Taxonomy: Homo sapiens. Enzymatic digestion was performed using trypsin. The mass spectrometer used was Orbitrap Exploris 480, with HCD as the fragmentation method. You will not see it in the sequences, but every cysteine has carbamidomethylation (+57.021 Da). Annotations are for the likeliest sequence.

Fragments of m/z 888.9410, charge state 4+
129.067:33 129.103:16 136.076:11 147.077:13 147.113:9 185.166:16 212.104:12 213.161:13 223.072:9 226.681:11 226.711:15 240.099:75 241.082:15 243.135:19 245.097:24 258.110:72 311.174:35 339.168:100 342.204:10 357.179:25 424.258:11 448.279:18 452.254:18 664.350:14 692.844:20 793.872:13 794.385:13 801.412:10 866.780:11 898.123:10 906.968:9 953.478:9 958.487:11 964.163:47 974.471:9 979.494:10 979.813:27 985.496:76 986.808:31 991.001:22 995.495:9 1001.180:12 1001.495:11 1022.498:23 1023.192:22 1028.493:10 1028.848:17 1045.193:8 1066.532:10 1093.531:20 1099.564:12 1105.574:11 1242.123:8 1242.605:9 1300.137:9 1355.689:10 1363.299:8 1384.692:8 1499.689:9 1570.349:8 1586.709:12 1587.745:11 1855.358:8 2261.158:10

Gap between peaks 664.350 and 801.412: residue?
Observed difference: 137.062. Matching residue: histidine (H). Residue mass: 137.059.

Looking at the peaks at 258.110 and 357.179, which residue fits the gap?
The interval measures 99.069 and matches valine (V), residue mass 99.068.

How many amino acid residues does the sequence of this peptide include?
31 residues long.

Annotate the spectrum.
- y(1)-18, 129.103
- Imm-Y, 136.076
- y(1), 147.113
- int. VL-28, 185.166
- int. VL, 213.161
- b(2)-18, 240.099
- b(2)-17, 241.082
- int. LE, 243.135
- int. PM[Oxidation], 245.097
- b(2), 258.110
- b(3)-18, 339.168
- int. VLE, 342.204
- b(3), 357.179
- y(4), 448.279
- b(4)-18, 452.254
- y(6), 664.350
- y(11)^2, 692.844
- y(13)^2, 793.872
- y(7), 801.412
- y(15)^2, 906.968
- y(26)^3, 985.496
- y(17)^2, 991.001
- y(27)^3, 1028.493
- y(9), 1093.531
- y(19)^2, 1105.574
- y(22)^2, 1242.123
- y(24)^2, 1355.689
- y(11), 1384.692

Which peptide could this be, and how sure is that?
EQVLEPM[Oxidation]LNGTDKTPALISDYKEYHTDTTVK (0.99)

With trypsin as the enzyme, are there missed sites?
The number of missed sites is 2: after K13 and K22.

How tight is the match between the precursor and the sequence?
By calculation the m/z is 888.9408, which means an error of +0.2 ppm.

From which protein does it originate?
DNA topoisomerase 2-beta (TOP2B, Q02880), residues 958 to 988.

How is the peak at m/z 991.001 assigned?
That peak, m/z 991.001, is y(17)^2: the last 17 residues (PALISDYKEYHTDTTVK), charge 2+.